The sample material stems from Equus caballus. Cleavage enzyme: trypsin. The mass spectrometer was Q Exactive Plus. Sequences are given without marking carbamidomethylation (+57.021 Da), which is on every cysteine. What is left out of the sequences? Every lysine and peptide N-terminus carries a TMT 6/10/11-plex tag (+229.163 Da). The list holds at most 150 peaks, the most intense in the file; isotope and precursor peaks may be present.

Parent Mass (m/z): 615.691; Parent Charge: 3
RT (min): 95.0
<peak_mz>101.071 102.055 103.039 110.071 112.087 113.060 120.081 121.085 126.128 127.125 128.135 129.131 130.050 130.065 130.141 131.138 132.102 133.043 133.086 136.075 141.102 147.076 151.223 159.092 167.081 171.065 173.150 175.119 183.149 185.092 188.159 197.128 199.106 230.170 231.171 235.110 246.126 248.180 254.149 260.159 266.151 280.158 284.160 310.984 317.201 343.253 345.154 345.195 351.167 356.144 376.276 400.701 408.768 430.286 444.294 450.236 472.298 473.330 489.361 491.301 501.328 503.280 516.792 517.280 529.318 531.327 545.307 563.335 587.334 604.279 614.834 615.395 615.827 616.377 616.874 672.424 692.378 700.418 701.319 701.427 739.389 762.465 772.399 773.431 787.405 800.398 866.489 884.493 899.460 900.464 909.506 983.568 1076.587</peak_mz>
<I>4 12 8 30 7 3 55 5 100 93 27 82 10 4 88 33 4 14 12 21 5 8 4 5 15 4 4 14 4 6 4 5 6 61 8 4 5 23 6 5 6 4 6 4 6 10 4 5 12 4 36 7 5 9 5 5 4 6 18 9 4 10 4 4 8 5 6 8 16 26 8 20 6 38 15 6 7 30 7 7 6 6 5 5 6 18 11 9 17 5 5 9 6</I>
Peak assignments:
| m/z | ion |
|---|---|
| 126.13 | reporter |
| 127.13 | reporter |
| 128.14 | reporter |
| 129.13 | reporter |
| 130.14 | reporter |
| 131.14 | reporter |
| 133.04 | imm C(cam) |
| 230.17 | intact tag |
| 231.17 | intact tag isotope |
| 317.20 | a(1) |
| 345.20 | b(1) |
| 376.28 | y(1) |
| 489.36 | y(2) |
| 604.28 | b(4) |
| 701.32 | b(5) |
| 762.47 | y(4) |
| 772.40 | a(6) |
| 800.40 | b(6) |
| 899.46 | b(7) |
| 900.46 | b(7) isotope |
Possible peptides:
1. DSGDPVVIACLIK [high]
Modified residues: only the fixed ones
Elemental formula: C76[13C]8H143N17[15N]2O24S
Monoisotopic mass: 1844.0483 Da
Backbone bonds with an ion: 8 of 12
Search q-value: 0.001
Neutral mass: 1844.051 Da